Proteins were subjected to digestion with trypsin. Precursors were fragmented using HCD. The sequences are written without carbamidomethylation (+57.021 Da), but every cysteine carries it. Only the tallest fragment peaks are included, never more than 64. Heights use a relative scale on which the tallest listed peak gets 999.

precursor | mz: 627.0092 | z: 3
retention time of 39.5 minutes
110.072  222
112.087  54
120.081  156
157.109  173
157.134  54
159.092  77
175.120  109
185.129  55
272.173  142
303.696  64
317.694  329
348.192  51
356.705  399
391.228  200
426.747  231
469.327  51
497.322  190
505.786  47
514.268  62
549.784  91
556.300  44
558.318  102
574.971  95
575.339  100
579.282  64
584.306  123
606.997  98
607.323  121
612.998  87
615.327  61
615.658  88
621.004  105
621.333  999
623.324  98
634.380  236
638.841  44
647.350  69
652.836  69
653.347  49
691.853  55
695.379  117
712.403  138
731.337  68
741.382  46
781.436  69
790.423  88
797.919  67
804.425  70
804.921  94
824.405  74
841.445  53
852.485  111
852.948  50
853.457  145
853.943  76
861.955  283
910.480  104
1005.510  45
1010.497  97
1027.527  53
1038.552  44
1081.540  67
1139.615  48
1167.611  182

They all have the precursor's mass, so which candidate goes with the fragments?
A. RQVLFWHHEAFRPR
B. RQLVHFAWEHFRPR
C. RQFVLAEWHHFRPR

The answer is B.

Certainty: confident, 99%
Annotated peaks:
m/z 175.12: y1+
m/z 272.17: y2+
m/z 575.34: y4+
m/z 712.40: y5+
m/z 356.71: y5++
m/z 841.45: y6+
m/z 1027.53: y7+
m/z 514.27: y7++
m/z 549.78: y8++
m/z 623.32: y9++
m/z 691.85: y10++
m/z 741.38: y11++
m/z 797.92: y12++
m/z 861.96: y13++
m/z 574.97: y13+++
m/z 497.32: b4+
m/z 634.38: b5+
m/z 317.69: b5++
m/z 391.23: b6++
m/z 852.49: b7+
m/z 426.75: b7++
m/z 1167.61: b9+
m/z 584.31: b9++
m/z 652.84: b10++
m/z 804.43: b12++
m/z 852.95: b13++
m/z 157.11: y1-H2O+
m/z 558.32: y4-NH3+
m/z 695.38: y5-NH3+
m/z 348.19: y5-NH3++
m/z 1010.50: y7-NH3+
m/z 1081.54: y8-NH3+
m/z 469.33: a4+
m/z 1139.62: a9+
m/z 621.00: precursor-H2O+++
m/z 621.33: precursor-NH3+++
m/z 110.07: Imm-H
m/z 112.09: Imm-R-NH3
m/z 120.08: Imm-F
m/z 159.09: Imm-W
m/z 804.92: b12++ iso1